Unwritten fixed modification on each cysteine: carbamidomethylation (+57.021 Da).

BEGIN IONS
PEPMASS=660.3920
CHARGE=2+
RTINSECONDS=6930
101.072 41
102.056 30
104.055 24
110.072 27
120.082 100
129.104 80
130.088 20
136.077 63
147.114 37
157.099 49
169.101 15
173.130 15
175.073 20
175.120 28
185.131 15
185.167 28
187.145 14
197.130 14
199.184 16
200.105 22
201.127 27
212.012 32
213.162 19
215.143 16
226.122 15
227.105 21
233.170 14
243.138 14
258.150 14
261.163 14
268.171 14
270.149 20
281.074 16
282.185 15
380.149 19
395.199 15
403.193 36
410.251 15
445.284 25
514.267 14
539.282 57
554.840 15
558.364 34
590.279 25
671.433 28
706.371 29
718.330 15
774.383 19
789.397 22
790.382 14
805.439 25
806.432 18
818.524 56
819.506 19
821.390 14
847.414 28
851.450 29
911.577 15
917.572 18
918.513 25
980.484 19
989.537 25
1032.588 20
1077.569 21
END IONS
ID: SSLDVFIIGAVAK (0.99)
Mods: none
Elemental formula: C61H102N14O18
Precursor mass error: +15.0 ppm
Explained intensity: 29%
Protein: Peroxisomal membrane protein PMP34 (SLC25A17, O43808)
Position in protein: 201-213
Taxon: Homo sapiens
Observed mass: 1318.769 Da
Peptide ends: one end was not made by the enzyme
Peak identities: 120.08: Imm-F, 129.10: y1-H2O, 130.09: y1-NH3, 147.11: y1, 175.07: b2, 201.13: y2-NH3, 270.15: b3-H2O, 445.28: y5, 558.36: y6, 671.43: y7, 818.52: y8, 917.57: y9

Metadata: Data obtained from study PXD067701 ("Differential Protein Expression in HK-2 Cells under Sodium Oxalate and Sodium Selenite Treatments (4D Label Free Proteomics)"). Organism of origin: Homo sapiens. The sample: strain: HK-2; material: cells. The sample was digested using trypsin. Instrument: Q Exactive, HCD.